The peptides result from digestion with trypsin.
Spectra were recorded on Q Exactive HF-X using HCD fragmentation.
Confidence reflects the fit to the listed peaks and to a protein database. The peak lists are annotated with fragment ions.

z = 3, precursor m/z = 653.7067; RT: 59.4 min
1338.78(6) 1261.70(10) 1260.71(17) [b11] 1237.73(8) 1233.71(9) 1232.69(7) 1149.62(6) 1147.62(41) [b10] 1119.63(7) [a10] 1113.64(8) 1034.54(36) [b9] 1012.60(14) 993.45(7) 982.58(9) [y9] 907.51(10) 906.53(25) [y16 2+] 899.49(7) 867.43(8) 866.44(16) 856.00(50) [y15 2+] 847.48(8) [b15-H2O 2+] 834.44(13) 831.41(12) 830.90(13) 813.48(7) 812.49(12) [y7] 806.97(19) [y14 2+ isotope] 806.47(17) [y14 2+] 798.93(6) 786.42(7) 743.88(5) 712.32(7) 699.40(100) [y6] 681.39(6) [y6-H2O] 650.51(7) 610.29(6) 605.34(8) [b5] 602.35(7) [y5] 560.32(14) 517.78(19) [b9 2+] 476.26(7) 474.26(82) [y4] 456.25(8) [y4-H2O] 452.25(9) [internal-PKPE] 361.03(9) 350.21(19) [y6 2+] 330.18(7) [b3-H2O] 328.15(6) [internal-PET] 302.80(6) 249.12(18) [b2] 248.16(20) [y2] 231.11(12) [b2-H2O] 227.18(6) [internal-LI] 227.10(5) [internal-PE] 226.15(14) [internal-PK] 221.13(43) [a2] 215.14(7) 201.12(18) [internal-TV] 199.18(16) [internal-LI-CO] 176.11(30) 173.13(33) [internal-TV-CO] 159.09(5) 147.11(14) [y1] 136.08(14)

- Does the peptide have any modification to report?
  Nope.

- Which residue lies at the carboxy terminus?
  K = lysine.

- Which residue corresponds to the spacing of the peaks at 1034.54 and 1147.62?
  Observed difference: 113.08. Matching residue: leucine or isoleucine (L/I). Residue mass: 113.08.

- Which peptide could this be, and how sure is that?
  {"FTVTRPFQGLIPKPETK": "near certain"}

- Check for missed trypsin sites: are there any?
  No missed cleavages.

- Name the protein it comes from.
  General transcription factor II-I repeat domain-containing protein 1 (Gtf2ird1, Q9JI57), residues 760 to 776.

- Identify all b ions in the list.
  b2, b5, b9, b10 and b11.